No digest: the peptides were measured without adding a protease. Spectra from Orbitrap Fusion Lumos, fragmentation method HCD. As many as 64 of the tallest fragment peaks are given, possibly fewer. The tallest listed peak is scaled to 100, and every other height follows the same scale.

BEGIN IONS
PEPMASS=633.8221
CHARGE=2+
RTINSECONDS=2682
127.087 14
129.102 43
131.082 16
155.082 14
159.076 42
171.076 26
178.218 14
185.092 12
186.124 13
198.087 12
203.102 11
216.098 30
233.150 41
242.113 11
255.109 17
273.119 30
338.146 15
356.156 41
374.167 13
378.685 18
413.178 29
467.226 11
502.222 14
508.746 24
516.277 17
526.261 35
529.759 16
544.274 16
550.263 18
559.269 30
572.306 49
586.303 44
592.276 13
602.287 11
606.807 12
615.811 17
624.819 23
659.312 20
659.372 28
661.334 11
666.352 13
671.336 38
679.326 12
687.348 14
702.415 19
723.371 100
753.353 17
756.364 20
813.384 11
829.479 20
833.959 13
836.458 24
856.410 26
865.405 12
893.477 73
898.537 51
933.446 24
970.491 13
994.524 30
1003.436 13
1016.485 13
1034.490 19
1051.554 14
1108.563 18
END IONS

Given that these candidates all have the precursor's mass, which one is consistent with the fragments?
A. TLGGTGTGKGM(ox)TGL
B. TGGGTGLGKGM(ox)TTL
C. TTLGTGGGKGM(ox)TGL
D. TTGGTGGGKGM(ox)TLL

B fits best. b and y ions matched in the spectrum: 0 for A, 16 for B, 1 for C and 1 for D.

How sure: high, 99%
Labelled peaks:
ion	m/z
a2	131.08
b2	159.08
int TT-18	185.09
int GK	186.12
b3-18	198.09
int TT	203.10
b3	216.10
y2	233.15
b4-18	255.11
b4	273.12
b5-18	356.16
b5	374.17
b6-18	413.18
b11(2+)	467.23
b12-18(2+)	508.75
a7	516.28
b7-18	526.26
b7	544.27
b13-18(2+)	559.27
precursor-18(2+)	624.82
y7-64	659.37
y6	666.35
y7	723.37
y9-64	829.48
y8	836.46
y9	893.48
b11	933.45
b12-64	970.49
y10	994.52
b12-18	1016.49
b12	1034.49
y11	1051.55
y12	1108.56